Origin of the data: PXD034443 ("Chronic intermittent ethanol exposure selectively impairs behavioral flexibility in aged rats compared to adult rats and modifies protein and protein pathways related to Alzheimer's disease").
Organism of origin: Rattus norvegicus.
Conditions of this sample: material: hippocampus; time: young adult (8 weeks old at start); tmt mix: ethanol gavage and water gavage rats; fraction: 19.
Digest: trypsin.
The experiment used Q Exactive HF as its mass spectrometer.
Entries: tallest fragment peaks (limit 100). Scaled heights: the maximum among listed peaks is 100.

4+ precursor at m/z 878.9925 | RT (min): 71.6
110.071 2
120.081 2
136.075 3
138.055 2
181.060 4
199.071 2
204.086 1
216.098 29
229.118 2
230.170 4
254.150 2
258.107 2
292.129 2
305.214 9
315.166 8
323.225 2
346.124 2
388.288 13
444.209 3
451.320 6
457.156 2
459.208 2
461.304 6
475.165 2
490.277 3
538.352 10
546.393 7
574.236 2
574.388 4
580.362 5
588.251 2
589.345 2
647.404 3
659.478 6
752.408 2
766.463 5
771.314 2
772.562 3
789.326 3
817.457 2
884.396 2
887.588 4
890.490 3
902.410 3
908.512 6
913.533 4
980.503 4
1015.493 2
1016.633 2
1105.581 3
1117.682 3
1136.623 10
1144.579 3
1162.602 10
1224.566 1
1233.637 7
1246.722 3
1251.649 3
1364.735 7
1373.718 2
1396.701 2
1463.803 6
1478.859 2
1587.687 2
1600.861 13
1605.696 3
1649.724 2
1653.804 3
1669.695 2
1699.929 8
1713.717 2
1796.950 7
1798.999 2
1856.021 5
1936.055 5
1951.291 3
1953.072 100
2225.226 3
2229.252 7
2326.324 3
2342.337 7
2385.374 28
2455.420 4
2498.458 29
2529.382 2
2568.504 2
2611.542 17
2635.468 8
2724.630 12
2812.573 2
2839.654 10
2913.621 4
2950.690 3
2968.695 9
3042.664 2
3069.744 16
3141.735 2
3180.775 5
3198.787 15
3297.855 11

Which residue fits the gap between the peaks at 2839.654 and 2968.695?
It works out to 129.041, which fits glutamate (E) (residue mass 129.043).

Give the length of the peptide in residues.
Its length is 26 residues.

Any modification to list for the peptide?
Yes (a TMTpro tag on K11 and a TMTpro tag on K26).

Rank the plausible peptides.
SQVETEDLILK(tmtpro)PGVVHVIDIDRGDEK(tmtpro) (0.99)

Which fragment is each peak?
ion	m/z
imm H	110.071
b_2-NH3	199.071
b_2	216.098
VE internal	229.118
PGV internal	254.150
tag ion	305.214
b_3	315.166
TED internal	346.124
b_4	444.209
y_1	451.320
VETE internal	459.208
ETED internal	475.165
PGVVH internal	490.277
LK(tmtpro) internal	546.393
y_2	580.362
PGVVHV internal	589.345
ILK(tmtpro) internal	659.478
y_4	752.408
b_7-H2O	771.314
LILK(tmtpro) internal	772.562
b_7	789.326
b_8-H2O	884.396
b_8	902.410
y_5	908.512
b_9	1015.493
y_7	1136.623
y_8-H2O	1233.637
y_8	1251.649
y_9	1364.735
y_10	1463.803
y_11	1600.861
y_12	1699.929
y_13	1798.999
y_14	1856.021
y_15-NH3	1936.055
y_15	1953.072
y_16	2385.374
y_17	2498.458
y_18	2611.542
y_19	2724.630
y_20	2839.654
y_21-H2O	2950.690
y_21	2968.695
y_22	3069.744
y_23-H2O	3180.775
y_23	3198.787
y_24	3297.855

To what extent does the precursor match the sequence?
The computed m/z is 878.9919; the error is therefore +0.7 ppm.